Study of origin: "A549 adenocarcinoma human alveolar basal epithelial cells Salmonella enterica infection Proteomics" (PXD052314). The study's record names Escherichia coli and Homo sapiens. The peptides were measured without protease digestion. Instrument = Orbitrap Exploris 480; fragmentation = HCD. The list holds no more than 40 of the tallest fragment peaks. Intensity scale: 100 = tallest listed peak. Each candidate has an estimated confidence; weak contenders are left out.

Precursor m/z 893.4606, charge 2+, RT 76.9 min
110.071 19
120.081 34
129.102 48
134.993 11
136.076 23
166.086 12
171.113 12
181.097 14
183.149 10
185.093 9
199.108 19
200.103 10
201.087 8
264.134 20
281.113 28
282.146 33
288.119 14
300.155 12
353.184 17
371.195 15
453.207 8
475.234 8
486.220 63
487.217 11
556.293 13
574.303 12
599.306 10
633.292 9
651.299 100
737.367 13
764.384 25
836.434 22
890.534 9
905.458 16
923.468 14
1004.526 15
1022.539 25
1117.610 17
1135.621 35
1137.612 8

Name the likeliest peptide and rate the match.
NMKTVYVSVLPTTADF 99%

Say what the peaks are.
Imm-F 120.08
Imm-Y 136.08
y1 166.09
internal-PT-CO 171.11
internal-PT-H2O 181.10
internal-PT 199.11
y2 281.11
internal-PTT-H2O 282.15
internal-TAD 288.12
internal-PTT 300.16
internal-PTTA 371.20
b4 475.23
internal-PTTAD 486.22
b5-H2O 556.29
b5 574.30
y6-H2O 633.29
y6 651.30
b6 737.37
y7 764.38
b7 836.43
b8-H2O 905.46
b8 923.47
b9-H2O 1004.53
b9 1022.54
b10-H2O 1117.61
b10 1135.62

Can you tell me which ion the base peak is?
Peak at m/z 651.299, assigned y6: the last 6 residues (PTTADF), charge 1+.

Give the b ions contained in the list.
b4, b5, b6, b7, b8, b9 and b10.

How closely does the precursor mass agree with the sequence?
The calculated m/z equals 893.4582; accordingly, the error equals +2.7 ppm.

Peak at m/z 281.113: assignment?
Assignment for m/z 281.113: y2, i.e. the last 2 residues (DF), charge 1+.